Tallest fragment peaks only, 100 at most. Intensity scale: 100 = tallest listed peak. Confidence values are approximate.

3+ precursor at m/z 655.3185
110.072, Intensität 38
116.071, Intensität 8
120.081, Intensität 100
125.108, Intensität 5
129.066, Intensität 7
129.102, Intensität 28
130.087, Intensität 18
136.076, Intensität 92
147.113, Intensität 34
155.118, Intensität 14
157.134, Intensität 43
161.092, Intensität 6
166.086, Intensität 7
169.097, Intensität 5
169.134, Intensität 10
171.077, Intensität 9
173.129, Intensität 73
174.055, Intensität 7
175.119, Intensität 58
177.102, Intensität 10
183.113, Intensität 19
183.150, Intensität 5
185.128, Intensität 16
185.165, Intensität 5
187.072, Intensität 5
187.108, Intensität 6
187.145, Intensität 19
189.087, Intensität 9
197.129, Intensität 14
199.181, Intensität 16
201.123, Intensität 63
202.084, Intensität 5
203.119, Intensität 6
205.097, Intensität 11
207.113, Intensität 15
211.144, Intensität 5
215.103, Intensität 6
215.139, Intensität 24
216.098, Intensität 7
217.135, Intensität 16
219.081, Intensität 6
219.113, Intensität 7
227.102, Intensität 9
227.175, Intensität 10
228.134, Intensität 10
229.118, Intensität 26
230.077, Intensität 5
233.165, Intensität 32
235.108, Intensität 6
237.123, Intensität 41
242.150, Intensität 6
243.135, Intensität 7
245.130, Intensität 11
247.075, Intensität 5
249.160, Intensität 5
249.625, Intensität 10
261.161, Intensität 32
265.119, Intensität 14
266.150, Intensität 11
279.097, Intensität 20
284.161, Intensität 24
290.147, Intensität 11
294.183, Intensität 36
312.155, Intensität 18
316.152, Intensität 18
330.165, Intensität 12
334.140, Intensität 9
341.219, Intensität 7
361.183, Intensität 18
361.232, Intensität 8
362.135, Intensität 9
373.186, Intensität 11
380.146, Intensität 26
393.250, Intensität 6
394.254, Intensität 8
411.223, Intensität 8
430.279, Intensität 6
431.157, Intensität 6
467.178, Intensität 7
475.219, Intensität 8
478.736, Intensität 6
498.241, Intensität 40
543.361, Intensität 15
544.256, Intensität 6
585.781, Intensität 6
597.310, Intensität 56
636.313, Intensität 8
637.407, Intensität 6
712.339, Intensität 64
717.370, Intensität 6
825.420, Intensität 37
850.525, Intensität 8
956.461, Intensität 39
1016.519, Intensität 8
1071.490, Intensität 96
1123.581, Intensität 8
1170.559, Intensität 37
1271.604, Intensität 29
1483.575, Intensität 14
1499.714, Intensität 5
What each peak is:
175.119 → y1 +R
290.147 → y2 +D
361.183 → y3 +A
498.241 → y4 +H
249.625 → y4^2
597.310 → y5 +V
712.339 → y6 +D
825.420 → y7 +L
956.461 → y8 +M
478.736 → y8^2
1071.490 → y9 +D
1170.559 → y10 +V
585.781 → y10^2
1271.604 → y11 +T
636.313 → y11^2
1499.714 → y13 +DL
201.123 → b2 +LS
183.113 → b2-18
284.161 → b3-18
173.129 → a2
161.092 → int ST-28
171.077 → int ST-18
187.072 → int AD
187.108 → int VD-28
187.145 → int LT-28
189.087 → int ST
197.129 → int LT-18
215.103 → int VD
215.139 → int LT
217.135 → int ML-28
219.081 → int DM-28
229.118 → int DL
237.123 → int TY-28
245.130 → int ML
247.075 → int DM
265.119 → int TY
279.097 → int YD
312.155 → int DLT-18
316.152 → int TVD
330.165 → int DLT
362.135 → int TYD-18
380.146 → int TYD
467.178 → int STYD
110.072 → Imm-H
136.076 → Imm-Y
Proposed sequence: LSTYDLTVDMLDVHADR
Confidence: very strong, 99%
Modifications: none
Formula: C84H134N22O30S
Precursor mass error: -1.0 ppm
Explained intensity: 62%
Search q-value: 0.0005
Order not shown by the fragments: L1-S2, T3-Y4, D5-L6

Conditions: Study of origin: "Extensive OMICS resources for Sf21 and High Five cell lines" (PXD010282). Species listed for the study: Spodoptera frugiperda and Trichoplusia ni. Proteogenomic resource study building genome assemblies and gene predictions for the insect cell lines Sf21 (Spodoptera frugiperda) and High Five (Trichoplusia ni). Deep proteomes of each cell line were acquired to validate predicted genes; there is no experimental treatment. The sample: strain: Sf21; material: cells; extract: tryptic peptides, high pH reversed-phase prefractionated; method: MaxQuant Andromeda peak list, HCD FTMS. The proteins underwent trypsin digestion. Fragments with a clear isotope pattern were recalculated as singly charged ions.